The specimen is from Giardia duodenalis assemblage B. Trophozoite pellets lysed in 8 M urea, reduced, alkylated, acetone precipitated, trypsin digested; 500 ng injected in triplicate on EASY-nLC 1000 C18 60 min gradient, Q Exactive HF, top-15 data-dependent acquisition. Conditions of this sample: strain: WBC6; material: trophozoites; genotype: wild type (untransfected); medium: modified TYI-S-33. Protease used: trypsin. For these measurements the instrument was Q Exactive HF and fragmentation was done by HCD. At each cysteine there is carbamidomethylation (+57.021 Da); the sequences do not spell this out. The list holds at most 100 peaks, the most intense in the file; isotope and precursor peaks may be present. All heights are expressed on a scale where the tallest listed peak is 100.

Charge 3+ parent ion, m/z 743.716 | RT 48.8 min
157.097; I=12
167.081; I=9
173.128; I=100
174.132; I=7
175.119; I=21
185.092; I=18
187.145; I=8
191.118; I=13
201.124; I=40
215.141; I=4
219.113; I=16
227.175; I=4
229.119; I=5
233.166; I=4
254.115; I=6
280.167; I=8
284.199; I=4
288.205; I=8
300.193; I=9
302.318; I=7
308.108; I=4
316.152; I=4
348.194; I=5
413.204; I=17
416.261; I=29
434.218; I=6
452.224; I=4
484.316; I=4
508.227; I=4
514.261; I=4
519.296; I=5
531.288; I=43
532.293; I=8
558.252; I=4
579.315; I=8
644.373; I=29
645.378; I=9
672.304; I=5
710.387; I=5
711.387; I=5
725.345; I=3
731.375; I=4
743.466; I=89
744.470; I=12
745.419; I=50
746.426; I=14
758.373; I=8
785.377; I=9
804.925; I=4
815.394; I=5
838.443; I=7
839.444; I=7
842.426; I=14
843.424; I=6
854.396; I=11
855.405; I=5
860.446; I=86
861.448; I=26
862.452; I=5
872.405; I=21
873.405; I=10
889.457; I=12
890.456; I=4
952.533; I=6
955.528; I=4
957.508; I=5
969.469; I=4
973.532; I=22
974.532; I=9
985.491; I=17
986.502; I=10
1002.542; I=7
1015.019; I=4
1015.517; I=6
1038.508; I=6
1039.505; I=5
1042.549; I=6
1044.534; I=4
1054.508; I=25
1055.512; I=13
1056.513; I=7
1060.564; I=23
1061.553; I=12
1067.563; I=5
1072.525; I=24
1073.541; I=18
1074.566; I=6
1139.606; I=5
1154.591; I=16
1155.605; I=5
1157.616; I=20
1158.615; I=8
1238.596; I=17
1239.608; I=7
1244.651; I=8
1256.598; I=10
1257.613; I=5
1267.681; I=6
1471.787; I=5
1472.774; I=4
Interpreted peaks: y_1 +R (175.119) | y_2 +I (288.205) | y_3 +Q (416.261) | y_4 +D (531.288) | y_5 +L (644.373) | y_6 +T (745.419) | y_7 +D (860.446) | y_8 +I (973.532) | y_9 +S (1060.564) | y_10 +P (1157.616) | y_10++ (579.315) | y_11 +S (1244.651) | y_14 +GGL (1471.787) | y_15++ +H (804.925) | y_18++ +FCI (1015.019) | b_2 +SI (201.124) | b_3 +F (348.194) | b_4 +C (508.227) | b_6 +IH (758.373) | b_7 +G (815.394) | b_8 +G (872.405) | b_9 +L (985.491) | b_10 +S (1072.525) | b_12 +PS (1256.598) | y_4-NH3 (514.261) | y_7-H2O (842.426) | y_8-H2O (955.528) | y_9-H2O (1042.549) | y_10-H2O (1139.606) | b_8-H2O (854.396) | b_10-H2O (1054.508) | b_12-H2O (1238.596) | a_2 (173.128) | a_10 (1044.534) | internal SP-CO (157.097) | internal SP-H2O (167.081) | internal SP (185.092) | internal TL-CO (187.145) | internal TL (215.141) | internal ID (229.119) | internal FC (308.108) | internal SID (316.152) | internal PSID (413.204) | internal FCIH (558.252) | a_2 M+1 (174.132) | y_4 M+1 (532.293) | y_5 M+1 (645.378) | y_6 M+1 (746.426) | y_7-H2O M+1 (843.424) | b_8-H2O M+1 (855.405) | y_7 M+1 (861.448) | y_7 M+2 (862.452) | b_8 M+1 (873.405) | y_8 M+1 (974.532) | b_9 M+1 (986.502) | y_18++ M+1 (1015.517) | b_10-H2O M+1 (1055.512) | b_10-H2O M+2 (1056.513) | y_10 M+1 (1158.615) | b_12-H2O M+1 (1239.608)
Proposed peptides:
1. SIFCIHGGLSPSIDTLDQIR (99%)
Modified residues: only the fixed ones; Calculated mass: 2228.1260 Da; Backbone bonds with an ion: 18 of 19; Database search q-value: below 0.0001; Protein match: Serine/threonine-protein phosphatase (QR46_3940, A0A132NPY0); Protein positions: 149-168; Protein's organism: Giardia duodenalis; Stretches of unproven order: S1-I2